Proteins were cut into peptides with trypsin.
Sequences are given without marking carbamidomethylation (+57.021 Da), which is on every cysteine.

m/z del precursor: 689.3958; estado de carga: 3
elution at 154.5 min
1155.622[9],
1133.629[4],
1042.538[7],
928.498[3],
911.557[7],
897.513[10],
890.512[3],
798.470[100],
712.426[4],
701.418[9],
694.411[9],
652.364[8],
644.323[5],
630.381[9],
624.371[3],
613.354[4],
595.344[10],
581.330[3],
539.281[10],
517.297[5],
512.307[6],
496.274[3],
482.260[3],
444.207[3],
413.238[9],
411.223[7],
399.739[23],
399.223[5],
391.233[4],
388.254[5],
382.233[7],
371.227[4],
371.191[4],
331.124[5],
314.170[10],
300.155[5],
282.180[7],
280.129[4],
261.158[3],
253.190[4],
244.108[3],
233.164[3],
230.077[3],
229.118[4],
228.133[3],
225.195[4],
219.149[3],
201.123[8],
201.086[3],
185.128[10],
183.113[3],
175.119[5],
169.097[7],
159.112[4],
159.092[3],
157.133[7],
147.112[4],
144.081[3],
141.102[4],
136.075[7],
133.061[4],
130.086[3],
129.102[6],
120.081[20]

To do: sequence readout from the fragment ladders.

Given a precursor m/z of 689.3958 and a charge of 3+, the neutral mass equals 2065.166 Da.

y series read C-terminus first; origin at water plus a proton (19.018):
y1 147.112: +128.094 = K
y3 388.254: +241.142 = maybe L/I + Q; order not shown
y4 517.297: +129.043 = E
y5 630.381: +113.084 = L/I
y6 701.418: +71.037 = A
y7 798.470: +97.052 = P
y8 911.557: +113.087 = L/I
Gap between the last y ion and the whole peptide (MH+): 1154.62 = an unassigned stretch

b ions in order from the N-terminus, measured from a proton (1.007):
b2 185.128: +184.121 = maybe A + L/I; order not shown
b3 314.170: +129.042 = E
b4 413.238: +99.068 = V
b5 512.307: +99.069 = V
b6 613.354: +101.047 = T
b7 712.426: +99.072 = V
b9 928.498: +216.072 = maybe D + T, or E + S; order not shown
b10 1042.538: +114.040 = N
b11 1155.622: +113.084 = L/I

Together the steps give {184.121}EVVTV{216.072}NLLPALE{241.142}K, with each open stretch written as its mass. L stands for leucine or isoleucine, which have the same mass.

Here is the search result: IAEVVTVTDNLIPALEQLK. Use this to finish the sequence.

IA weighs 184.121, for the gap of 184.121.
TD weighs 216.075, for the gap of 216.072.
QL weighs 241.143, for the gap of 241.142.
Total: 2065.167 Da calculated, 2065.166 Da from the precursor.

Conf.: almost certain
Matched peaks:
129.102: y1-H2O
130.086: y1-NH3
141.102: PA-CO internal
147.112: y1
157.133: a2
169.097: PA internal
183.113: VT-H2O internal
185.128: b2
201.086: AE internal
201.123: VT internal
228.133: NL internal
229.118: EV internal
230.077: DN internal
282.180: IPA internal
300.155: AEV internal
314.170: b3
331.124: TDN internal
371.191: LEQ internal
371.227: y3-NH3
388.254: y3
399.223: AEVV internal
399.739: y7^2
411.223: PALE internal
413.238: b4
444.207: TDNL internal
512.307: b5
517.297: y4
539.281: PALEQ internal
595.344: b6-H2O
613.354: b6
630.381: y5
652.364: PALEQL internal
694.411: b7-H2O
701.418: y6
712.426: b7
798.470: y7
911.557: y8
928.498: b9
1042.538: b10
1155.622: b11